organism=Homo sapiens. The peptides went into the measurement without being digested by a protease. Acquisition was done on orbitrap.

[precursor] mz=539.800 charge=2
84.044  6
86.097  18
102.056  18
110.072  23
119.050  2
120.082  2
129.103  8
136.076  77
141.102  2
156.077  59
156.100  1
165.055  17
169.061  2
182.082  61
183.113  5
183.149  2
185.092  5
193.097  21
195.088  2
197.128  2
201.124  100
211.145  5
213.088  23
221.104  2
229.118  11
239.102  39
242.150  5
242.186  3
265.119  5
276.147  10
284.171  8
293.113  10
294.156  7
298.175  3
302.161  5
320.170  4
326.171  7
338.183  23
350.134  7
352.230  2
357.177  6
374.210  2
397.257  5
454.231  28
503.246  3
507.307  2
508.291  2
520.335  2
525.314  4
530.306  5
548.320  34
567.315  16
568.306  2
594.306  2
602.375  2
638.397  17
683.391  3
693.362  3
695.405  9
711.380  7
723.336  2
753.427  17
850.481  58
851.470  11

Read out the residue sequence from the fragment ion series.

The neutral mass of the precursor (m/z 539.800, 2+) is 1077.585 Da.

y ladder (C-terminus first), start = water + proton (19.018):
y1 156.077: +137.059 = H
y2 284.171: +128.094 = K
y3 397.257: +113.086 = L/I
y4 525.314: +128.057 = Q
y5 638.397: +113.083 = L/I
y6 753.427: +115.030 = D
y7 850.481: +97.054 = P
From the final y ion to the full peptide (MH+): 228.11 = a gap that fits D + L/I, or E + V, or M + P (order open)

b series, N-terminal end first, starting from the mass of a proton (1.007):
b2 229.118: +228.111 = a gap that fits D + L/I, or E + V, or M + P (order open)
b3 326.171: +97.053 = P

These steps get as far as [228.111]PDLQLKH, leaving the gaps open. L stands for leucine or isoleucine, which have the same mass.

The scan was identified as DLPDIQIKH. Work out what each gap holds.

228.111: DL, 228.111 by calculation
Peptide mass: 1077.582 Da (calculated).

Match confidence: very high
Ions assigned: 156.077 y1; 284.171 y2; 397.257 y3; 525.314 y4; 638.397 y5; 753.427 y6; 850.481 y7; 229.118 b2; 326.171 b3; 507.307 y4-18; 508.291 y4-17; 201.124 a2; 298.175 a3; 357.177 internal DIQ; 454.231 internal PDIQ; 567.315 internal PDIQI; 695.405 internal PDIQIK; 84.044 imm Q-17; 86.097 imm L/I; 110.072 imm H